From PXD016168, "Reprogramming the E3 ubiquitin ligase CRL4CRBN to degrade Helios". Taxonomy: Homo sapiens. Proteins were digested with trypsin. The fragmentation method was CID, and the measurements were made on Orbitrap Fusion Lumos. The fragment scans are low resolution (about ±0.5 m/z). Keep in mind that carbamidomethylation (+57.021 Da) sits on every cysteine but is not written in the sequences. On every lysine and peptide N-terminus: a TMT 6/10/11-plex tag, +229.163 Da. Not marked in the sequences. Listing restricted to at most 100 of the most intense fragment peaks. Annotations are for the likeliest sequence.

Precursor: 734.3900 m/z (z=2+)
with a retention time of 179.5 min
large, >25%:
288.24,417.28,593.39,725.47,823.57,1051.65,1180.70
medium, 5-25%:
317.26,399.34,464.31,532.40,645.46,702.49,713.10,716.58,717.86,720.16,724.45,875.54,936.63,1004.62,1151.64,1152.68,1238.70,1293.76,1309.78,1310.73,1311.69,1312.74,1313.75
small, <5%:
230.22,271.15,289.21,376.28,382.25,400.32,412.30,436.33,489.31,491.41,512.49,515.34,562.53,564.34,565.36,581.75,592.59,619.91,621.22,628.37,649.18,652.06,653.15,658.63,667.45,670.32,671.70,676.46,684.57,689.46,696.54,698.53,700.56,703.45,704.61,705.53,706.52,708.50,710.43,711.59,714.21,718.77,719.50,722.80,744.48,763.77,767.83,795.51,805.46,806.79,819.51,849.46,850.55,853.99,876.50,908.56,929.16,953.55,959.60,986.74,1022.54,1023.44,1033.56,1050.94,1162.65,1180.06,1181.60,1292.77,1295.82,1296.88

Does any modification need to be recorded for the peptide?
No, none to report.

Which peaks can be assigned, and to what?
288.24: y2 | 417.28: y3 | 532.40: y4 | 645.46: y5 | 744.48: y6 | 875.54: y7 | 1004.62: y8 | 1151.64: y9 | 317.26: b1 | 464.31: b2 | 593.39: b3 | 724.45: b4 | 823.57: b5 | 936.63: b6 | 1051.65: b7 | 1180.70: b8 | 1293.76: b9 | 399.34: y3-H2O | 515.34: y4-NH3 | 706.52: b4-H2O | 1033.56: b7-H2O | 1162.65: b8-H2O | 436.33: a2 | 565.36: a3 | 696.54: a4 | 795.51: a5 | 725.47: precursor-H2O++ | 876.50: y7 13C | 1181.60: b8 13C

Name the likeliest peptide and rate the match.
1. SFEMVLDEIR (confidence 0.99)

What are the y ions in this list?
y2, y3, y4, y5, y6, y7, y8 and y9.

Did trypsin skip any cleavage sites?
It has none.

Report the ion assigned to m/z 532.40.
Ion y4 is the peak at m/z 532.40: the last 4 residues (DEIR), charge 1+.

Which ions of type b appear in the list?
b1, b2, b3, b4, b5, b6, b7, b8 and b9.